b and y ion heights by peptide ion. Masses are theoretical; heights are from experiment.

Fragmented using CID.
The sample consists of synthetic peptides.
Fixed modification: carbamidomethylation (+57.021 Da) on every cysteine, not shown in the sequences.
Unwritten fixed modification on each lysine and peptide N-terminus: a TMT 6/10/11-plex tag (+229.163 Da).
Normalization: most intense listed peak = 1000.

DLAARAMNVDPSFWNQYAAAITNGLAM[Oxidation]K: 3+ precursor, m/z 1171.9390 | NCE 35
(1917.948, 20) <b(15)+>;
(1896.984, 10) <y(15)+>;
(1803.905, 20) <b(14)+>;
(1710.905, 30) <y(14)+>;
(1617.826, 50) <b(13)+>;
(1596.862, 40) <y(13)+>;
(1585.310, 70) <y(27)++>;
(1569.771, 60) <b(27)++>;
(1528.768, 60) <y(26)++>;
(1496.253, 50) <b(26)++>;
(1493.249, 40) <y(25)++>;
(1470.757, 40) <b(12)+>;
(1468.803, 90) <y(12)+>;
(1460.734, 140) <b(25)++>;
(1457.731, 40) <y(24)++>;
(1404.192, 50) <b(24)++>;
(1383.725, 30) <b(11)+>;
(1379.680, 40) <y(23)++>;
(1375.682, 90) <b(23)++>;
(1344.162, 20) <y(22)++>;
(1318.660, 150) <b(22)++>;
(1305.740, 140) <y(11)+>;
(1286.672, 630) <b(10)+>;
(1278.641, 40) <y(21)++>;
(1268.136, 310) <b(21)++>;
(1234.703, 150) <y(10)+>;
(1221.620, 30) <y(20)++>;
(1211.594, 450) <b(20)++>;
(1176.076, 120) <b(19)++>;
(1171.646, 20) <b(9)+>;
(1140.557, 610) <b(18)++>;
(1114.572, 70) <y(18)++>;
(1105.039, 150) <b(17)++>;
(1092.628, 270) <y(8)+>;
(1072.577, 80) <b(8)+>;
(1066.046, 80) <y(17)++>;
(1023.507, 300) <b(16)++>;
(1022.530, 70) <y(16)++>;
(979.544, 320) <y(7)+>;
(959.478, 120) <b(15)++>;
(958.534, 80) <b(7)+>;
(948.996, 70) <y(15)++>;
(902.456, 100) <b(14)++>;
(878.497, 120) <y(6)+>;
(855.956, 40) <y(14)++>;
(827.494, 50) <b(6)+>;
(809.416, 80) <b(13)++>;
(798.935, 40) <y(13)++>;
(764.454, 110) <y(5)+>;
(756.457, 30) <b(5)+>;
(735.882, 50) <b(12)++>;
(734.905, 30) <y(12)++>;
(707.432, 30) <y(4)+>;
(692.366, 20) <b(11)++>;
(653.374, 20) <y(11)++>;
(643.840, 1000) <b(10)++>;
(617.855, 30) <y(10)++>;
(600.355, 20) <b(4)+>;
(594.348, 70) <y(3)+>;
(586.326, 50) <b(9)++>;
(582.336, 20) <y(9)++>;
(546.818, 20) <y(8)++>;
(536.792, 20) <b(8)++>;
(529.318, 40) <b(3)+>;
(523.311, 30) <y(2)+>;
(490.276, 30) <y(7)++>;
(458.281, 10) <b(2)+>;
(414.250, 10) <b(6)++>;
(376.276, 80) <y(1)+>;
(345.197, 20) <b(1)+>

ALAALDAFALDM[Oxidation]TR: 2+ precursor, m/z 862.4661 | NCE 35
(1310.641, 91) <y(12)+>;
(1301.730, 273) <b(11)+>;
(1168.567, 182) <y(10)+>;
(1073.619, 91) <b(9)+>;
(1055.483, 91) <y(9)+>;
(1002.582, 91) <b(8)+>;
(940.456, 455) <y(8)+>;
(784.477, 1000) <b(6)+>;
(669.450, 182) <b(5)+>;
(556.366, 364) <b(4)+>;
(485.328, 273) <b(3)+>;
(423.202, 182) <y(3)+>;
(414.291, 273) <b(2)+>;
(301.207, 91) <b(1)+>

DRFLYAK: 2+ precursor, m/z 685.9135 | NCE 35
(1026.630, 100) <y(6)+>;
(995.551, 100) <b(6)+>;
(924.514, 50) <b(5)+>;
(870.529, 260) <y(5)+>;
(761.451, 40) <b(4)+>;
(723.460, 100) <y(4)+>;
(648.367, 40) <b(3)+>;
(610.376, 100) <y(3)+>;
(513.819, 1000) <y(6)++>;
(501.298, 100) <b(2)+>;
(498.279, 10) <b(6)++>;
(447.313, 90) <y(2)+>;
(376.276, 150) <y(1)+>;
(345.197, 90) <b(1)+>

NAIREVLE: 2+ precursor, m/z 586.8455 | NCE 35
(1025.630, 30) <b(7)+>;
(912.546, 70) <b(6)+>;
(829.478, 120) <y(7)+>;
(813.478, 20) <b(5)+>;
(758.441, 70) <y(6)+>;
(684.435, 30) <b(4)+>;
(645.357, 40) <y(5)+>;
(528.334, 180) <b(3)+>;
(513.319, 1000) <b(7)++>;
(489.255, 10) <y(4)+>;
(456.777, 410) <b(6)++>;
(415.250, 110) <b(2)+>;
(407.243, 360) <b(5)++>;
(344.213, 110) <b(1)+>;
(342.721, 170) <b(4)++>;
(261.145, 80) <y(2)+>

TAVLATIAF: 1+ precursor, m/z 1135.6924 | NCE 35
(970.613, 1000) <b(8)+>;
(899.576, 663) <b(7)+>;
(786.492, 764) <b(6)+>;
(685.445, 551) <b(5)+>;
(614.407, 382) <b(4)+>;
(501.323, 281) <b(3)+>;
(402.255, 79) <b(2)+>;
(331.218, 11) <b(1)+>

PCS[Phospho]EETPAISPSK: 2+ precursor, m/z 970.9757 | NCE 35
(1614.728, 20) <y(12)+>;
(1454.698, 20) <y(11)+>;
(1381.591, 20) <b(10)+>;
(1294.559, 320) <b(9)+>;
(1287.699, 230) <y(10)+>;
(1181.475, 100) <b(8)+>;
(1158.657, 120) <y(9)+>;
(1110.438, 10) <b(7)+>;
(1029.614, 310) <y(8)+>;
(1013.385, 100) <b(6)+>;
(928.567, 1000) <y(7)+>;
(912.337, 310) <b(5)+>;
(831.514, 210) <y(6)+>;
(807.868, 20) <y(12)++>;
(783.295, 170) <b(4)+>;
(760.477, 160) <y(5)+>;
(727.852, 10) <y(11)++>;
(654.252, 10) <b(3)+>;
(647.393, 820) <y(4)+>;
(644.353, 10) <y(10)++>;
(560.361, 680) <y(3)+>;
(487.254, 60) <b(2)+>;
(464.787, 20) <y(7)++>;
(463.308, 90) <y(2)+>;
(416.260, 10) <y(6)++>;
(376.276, 660) <y(1)+>

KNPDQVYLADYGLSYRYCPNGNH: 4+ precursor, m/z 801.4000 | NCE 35
(1438.726, 10) <b(20)++>;
(1437.633, 20) <y(12)+>;
(1381.704, 10) <b(19)++>;
(1333.178, 50) <b(18)++>;
(1303.741, 10) <b(7)+>;
(1267.527, 40) <y(10)+>;
(1253.163, 50) <b(17)++>;
(1251.561, 30) <y(21)++>;
(1203.034, 10) <y(20)++>;
(1180.495, 20) <y(9)+>;
(1171.631, 40) <b(16)++>;
(1145.521, 180) <y(19)++>;
(1140.678, 30) <b(6)+>;
(1093.580, 20) <b(15)++>;
(1081.492, 30) <y(18)++>;
(1041.609, 30) <b(5)+>;
(1031.957, 100) <y(17)++>;
(1017.432, 530) <y(8)+>;
(1016.508, 700) <b(22)+++>;
(1012.049, 130) <b(14)++>;
(978.493, 120) <b(21)+++>;
(968.533, 140) <b(13)++>;
(959.486, 280) <b(20)+++>;
(950.426, 80) <y(16)++>;
(921.472, 30) <b(19)+++>;
(913.551, 110) <b(4)+>;
(911.991, 260) <b(12)++>;
(893.884, 70) <y(15)++>;
(889.121, 610) <b(18)+++>;
(883.480, 120) <b(11)++>;
(872.724, 20) <y(22)+++>;
(861.331, 50) <y(7)+>;
(835.777, 40) <b(17)+++>;
(834.710, 20) <y(21)+++>;
(801.948, 80) <b(10)++>;
(781.423, 260) <b(16)+++>;
(764.016, 50) <y(19)+++>;
(744.435, 210) <b(9)++>;
(721.330, 20) <y(18)+++>;
(719.320, 40) <y(12)++>;
(708.916, 270) <b(8)++>;
(701.471, 70) <b(2)+>;
(698.267, 30) <y(6)+>;
(690.809, 30) <y(11)++>;
(688.307, 20) <y(17)+++>;
(652.374, 410) <b(7)++>;
(634.267, 30) <y(10)++>;
(596.258, 10) <y(15)+++>;
(590.751, 20) <y(9)++>;
(587.428, 60) <b(1)+>;
(572.579, 60) <y(14)+++>;
(570.843, 350) <b(6)++>;
(538.237, 110) <y(5)+>;
(521.308, 390) <b(5)++>;
(509.220, 20) <y(8)++>;
(479.882, 20) <y(12)+++>;
(457.279, 1000) <b(4)++>;
(441.184, 10) <y(4)+>;
(399.766, 10) <b(3)++>;
(351.239, 40) <b(2)++>;
(327.141, 30) <y(3)+>;
(294.218, 10) <b(1)++>;
(270.120, 10) <y(2)+>

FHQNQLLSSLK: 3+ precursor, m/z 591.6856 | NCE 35
(997.542, 10) <b(6)+>;
(889.592, 60) <y(6)+>;
(884.458, 10) <b(5)+>;
(776.508, 270) <y(5)+>;
(756.399, 30) <b(4)+>;
(699.391, 70) <b(10)++>;
(663.424, 600) <y(4)+>;
(642.356, 90) <b(3)+>;
(630.380, 10) <y(9)++>;
(599.333, 50) <b(8)++>;
(576.392, 280) <y(3)+>;
(566.350, 20) <y(8)++>;
(555.817, 510) <b(7)++>;
(514.298, 60) <b(2)+>;
(499.274, 1000) <b(6)++>;
(489.360, 240) <y(2)+>;
(442.732, 660) <b(5)++>;
(378.703, 60) <b(4)++>;
(377.239, 80) <b(1)+>;
(376.276, 390) <y(1)+>;
(321.682, 10) <b(3)++>